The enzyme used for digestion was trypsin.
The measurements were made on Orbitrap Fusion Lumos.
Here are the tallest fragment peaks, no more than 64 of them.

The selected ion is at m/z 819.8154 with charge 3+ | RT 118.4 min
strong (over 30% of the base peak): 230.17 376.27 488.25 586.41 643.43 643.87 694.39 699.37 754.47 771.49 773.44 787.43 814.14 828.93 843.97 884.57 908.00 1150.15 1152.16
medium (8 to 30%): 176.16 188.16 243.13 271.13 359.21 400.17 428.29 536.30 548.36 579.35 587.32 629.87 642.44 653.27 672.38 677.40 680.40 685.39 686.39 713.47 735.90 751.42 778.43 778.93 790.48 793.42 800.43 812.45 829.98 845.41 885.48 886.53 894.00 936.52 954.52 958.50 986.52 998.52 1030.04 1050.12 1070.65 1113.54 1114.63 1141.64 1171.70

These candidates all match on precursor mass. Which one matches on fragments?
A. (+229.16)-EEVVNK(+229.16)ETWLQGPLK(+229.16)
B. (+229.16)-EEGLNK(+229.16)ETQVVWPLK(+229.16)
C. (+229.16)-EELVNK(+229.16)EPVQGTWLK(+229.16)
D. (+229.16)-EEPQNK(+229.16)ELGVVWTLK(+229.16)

A fits best.

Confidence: confident
Peak assignments: 230.17 is whole tag, 359.21 is b1, 376.27 is y1, 488.25 is b2, 579.35 is b6++, 586.41 is y3, 587.32 is b3, 643.43 is y4, 643.87 is b7++, 685.39 is b8-H2O++, 686.39 is b4, 694.39 is b8++, 754.47 is y5-NH3, 771.49 is y5, 778.43 is b9-H2O++, 778.93 is b9-H2O++ iso1, 787.43 is b9++, 800.43 is b5, 814.14 is precursor-NH3+++, 843.97 is b10++, 884.57 is y6, 886.53 is y11++, 908.00 is b11++, 936.52 is b12++, 1050.12 is y14++, 1070.65 is y7, 1171.70 is y8